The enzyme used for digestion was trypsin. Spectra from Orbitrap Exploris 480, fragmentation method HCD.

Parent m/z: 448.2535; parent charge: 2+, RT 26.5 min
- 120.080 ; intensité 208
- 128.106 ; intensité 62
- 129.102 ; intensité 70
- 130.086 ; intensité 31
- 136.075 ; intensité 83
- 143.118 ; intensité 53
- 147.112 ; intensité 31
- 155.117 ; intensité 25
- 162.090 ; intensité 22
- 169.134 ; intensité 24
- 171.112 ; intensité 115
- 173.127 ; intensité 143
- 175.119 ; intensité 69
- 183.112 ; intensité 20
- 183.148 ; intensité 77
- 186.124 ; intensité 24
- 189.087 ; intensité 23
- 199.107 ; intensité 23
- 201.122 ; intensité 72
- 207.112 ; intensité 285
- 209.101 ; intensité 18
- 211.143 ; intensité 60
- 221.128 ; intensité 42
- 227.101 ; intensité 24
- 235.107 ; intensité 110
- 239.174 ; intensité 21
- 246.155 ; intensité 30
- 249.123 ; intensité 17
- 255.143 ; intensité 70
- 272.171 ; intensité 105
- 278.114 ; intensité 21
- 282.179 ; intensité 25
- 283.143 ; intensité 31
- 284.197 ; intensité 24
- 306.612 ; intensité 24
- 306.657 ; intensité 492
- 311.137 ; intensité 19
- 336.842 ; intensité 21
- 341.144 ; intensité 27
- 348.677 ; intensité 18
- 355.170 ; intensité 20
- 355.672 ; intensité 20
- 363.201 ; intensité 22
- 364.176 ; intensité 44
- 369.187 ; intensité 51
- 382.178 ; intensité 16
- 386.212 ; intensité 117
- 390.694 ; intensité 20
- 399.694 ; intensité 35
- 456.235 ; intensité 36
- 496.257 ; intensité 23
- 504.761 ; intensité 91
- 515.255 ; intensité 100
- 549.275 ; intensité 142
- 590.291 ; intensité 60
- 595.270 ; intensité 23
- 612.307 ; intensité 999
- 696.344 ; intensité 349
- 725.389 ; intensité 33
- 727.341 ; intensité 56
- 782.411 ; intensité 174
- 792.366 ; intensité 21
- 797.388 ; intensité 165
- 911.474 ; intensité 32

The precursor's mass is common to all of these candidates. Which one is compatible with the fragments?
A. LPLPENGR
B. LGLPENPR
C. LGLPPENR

B. Series b and y, matched ions: 3 for A, 11 for B and 9 for C.

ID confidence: 99%
Identified fragments:
143.118 a2
171.112 b2
175.119 y1
183.148 LP-CO internal
199.107 PE-CO internal
211.143 LP internal
227.101 PE internal
249.123 y4-H2O++
255.143 y2-NH3
272.171 y2
284.197 b3
306.657 y5++
341.144 PEN internal
363.201 y6++
369.187 y3-NH3
386.212 y3
515.255 y4
612.307 y5
725.389 y6
782.411 y7